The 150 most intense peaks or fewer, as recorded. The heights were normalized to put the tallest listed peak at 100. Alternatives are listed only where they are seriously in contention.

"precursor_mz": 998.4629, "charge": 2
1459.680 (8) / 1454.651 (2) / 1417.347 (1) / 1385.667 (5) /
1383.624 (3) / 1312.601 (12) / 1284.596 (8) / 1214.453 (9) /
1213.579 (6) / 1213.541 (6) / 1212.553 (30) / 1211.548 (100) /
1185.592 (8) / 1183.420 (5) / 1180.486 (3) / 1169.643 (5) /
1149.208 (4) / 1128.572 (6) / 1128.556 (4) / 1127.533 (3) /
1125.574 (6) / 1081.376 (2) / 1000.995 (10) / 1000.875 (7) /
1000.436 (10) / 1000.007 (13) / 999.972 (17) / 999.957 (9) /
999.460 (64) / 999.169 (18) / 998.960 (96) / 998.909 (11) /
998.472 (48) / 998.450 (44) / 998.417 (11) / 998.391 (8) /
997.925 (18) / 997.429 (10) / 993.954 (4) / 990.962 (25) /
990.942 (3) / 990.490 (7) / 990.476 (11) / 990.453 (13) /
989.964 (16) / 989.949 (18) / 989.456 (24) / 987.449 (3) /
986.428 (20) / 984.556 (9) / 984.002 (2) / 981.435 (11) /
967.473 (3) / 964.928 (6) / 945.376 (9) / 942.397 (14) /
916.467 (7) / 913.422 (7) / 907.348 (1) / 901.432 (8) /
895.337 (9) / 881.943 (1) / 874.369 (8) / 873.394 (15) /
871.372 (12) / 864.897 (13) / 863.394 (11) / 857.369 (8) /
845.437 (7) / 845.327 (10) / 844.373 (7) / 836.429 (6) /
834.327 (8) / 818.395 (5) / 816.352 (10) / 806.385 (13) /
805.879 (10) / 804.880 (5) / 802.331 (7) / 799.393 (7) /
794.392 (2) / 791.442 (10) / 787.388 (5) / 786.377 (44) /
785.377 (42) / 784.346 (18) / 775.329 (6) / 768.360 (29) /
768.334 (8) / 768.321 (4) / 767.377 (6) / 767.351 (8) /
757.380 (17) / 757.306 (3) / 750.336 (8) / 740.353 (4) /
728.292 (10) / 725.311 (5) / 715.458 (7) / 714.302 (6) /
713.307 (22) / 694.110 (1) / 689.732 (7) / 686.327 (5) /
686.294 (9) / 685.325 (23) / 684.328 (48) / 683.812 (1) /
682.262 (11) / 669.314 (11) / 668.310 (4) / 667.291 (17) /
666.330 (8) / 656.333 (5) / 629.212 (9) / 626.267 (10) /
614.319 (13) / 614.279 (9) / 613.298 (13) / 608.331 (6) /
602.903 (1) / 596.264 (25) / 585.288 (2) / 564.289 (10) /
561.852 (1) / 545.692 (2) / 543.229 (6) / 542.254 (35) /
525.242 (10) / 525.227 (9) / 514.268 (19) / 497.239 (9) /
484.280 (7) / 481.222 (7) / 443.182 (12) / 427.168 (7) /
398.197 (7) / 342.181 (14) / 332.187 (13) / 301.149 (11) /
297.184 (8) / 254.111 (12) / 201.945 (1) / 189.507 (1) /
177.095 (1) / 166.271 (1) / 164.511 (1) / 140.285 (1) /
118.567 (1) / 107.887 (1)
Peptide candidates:
- GNVDGVAATPTAASASC[Carbamidomethyl]QYR 99%
Precursor mass error: -0.2 ppm | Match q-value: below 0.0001 | From protein: Protein ARV1 (ARV1, Q9H2C2) | Neutral mass: 1994.911 Da
Assignments: b3-NH3 254.111, internal-AASA 301.149, b5 443.182, b6-NH3 525.227, b6 542.254, b7-NH3 596.264, b7 613.298, y4 626.267, a8 656.333, b8-H2O 666.330, b8-NH3 667.291, y13-NH3^2 683.812, b8 684.328, b8 isotope 685.325, b8 2nd isotope 686.327, y5 713.307, a9 757.380, b9-H2O 767.377, b9-NH3 768.360, y6 784.346, b9 785.377, y16^2 805.879, y16^2 isotope 806.385, y17^2 863.394, y7 871.372, y8 942.397, precursor-H2O^2 989.456, precursor-H2O^2 isotope 989.949, precursor-H2O^2 isotope 989.964, precursor-H2O^2 2nd isotope 990.453, b13 1125.574, y11 1211.548, y11 isotope 1212.553, y12 1312.601, y13 1383.624, y14 1454.651

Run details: organism=Homo sapiens. Tissue ground under liquid nitrogen, lysed, TCA precipitated, trypsin digested; phosphopeptides enriched by IMAC; nanoElute reversed-phase gradient, timsTOF Pro in PASEF mode. Proteolysis: trypsin.